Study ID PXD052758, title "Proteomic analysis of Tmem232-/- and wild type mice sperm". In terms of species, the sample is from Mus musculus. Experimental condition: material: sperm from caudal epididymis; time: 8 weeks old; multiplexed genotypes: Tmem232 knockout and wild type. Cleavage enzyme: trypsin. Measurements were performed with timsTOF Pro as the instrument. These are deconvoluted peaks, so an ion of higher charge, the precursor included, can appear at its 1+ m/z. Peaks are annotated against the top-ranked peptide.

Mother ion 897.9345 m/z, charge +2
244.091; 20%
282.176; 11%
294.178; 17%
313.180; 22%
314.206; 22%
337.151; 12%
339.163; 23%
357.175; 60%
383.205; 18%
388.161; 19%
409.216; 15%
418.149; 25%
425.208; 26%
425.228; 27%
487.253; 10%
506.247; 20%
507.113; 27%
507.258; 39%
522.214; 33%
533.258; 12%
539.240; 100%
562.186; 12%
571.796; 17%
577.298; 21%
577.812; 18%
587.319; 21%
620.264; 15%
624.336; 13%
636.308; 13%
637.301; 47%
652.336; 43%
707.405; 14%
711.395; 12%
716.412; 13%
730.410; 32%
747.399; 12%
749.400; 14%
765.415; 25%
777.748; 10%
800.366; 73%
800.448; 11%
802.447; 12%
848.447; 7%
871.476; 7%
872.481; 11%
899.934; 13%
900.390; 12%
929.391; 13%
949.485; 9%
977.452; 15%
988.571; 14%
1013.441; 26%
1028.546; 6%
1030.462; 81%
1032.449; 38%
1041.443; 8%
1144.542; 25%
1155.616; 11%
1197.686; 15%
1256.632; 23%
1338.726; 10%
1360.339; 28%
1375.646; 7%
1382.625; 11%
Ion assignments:
- 637.30: y6
- 800.37: y7
- 929.39: y8
- 1030.46: y9
- 1256.63: y11
- 539.24: b5
- 652.34: b6
- 765.42: b7
- 620.26: y6-17
- 1013.44: y9-17
- 522.21: b5-17
- 747.40: b7-18
- 848.45: b8-18
- 624.34: a6
Top hit: (-17.03)-QALQDLLTEYMSNTGK
Posterior probability: 90%
Modified residues: cyclisation to pyroglutamate on the N-terminus; Elemental formula: C77H123N19O28S; Precursor error: +2.2 ppm; Explained intensity: 37%; Bonds covered: 6 of 15; Protein: Catenin alpha-3 (Ctnna3, Q65CL1); Protein positions: 337-352; Organism: Mus musculus; Observed mass: 1793.854 Da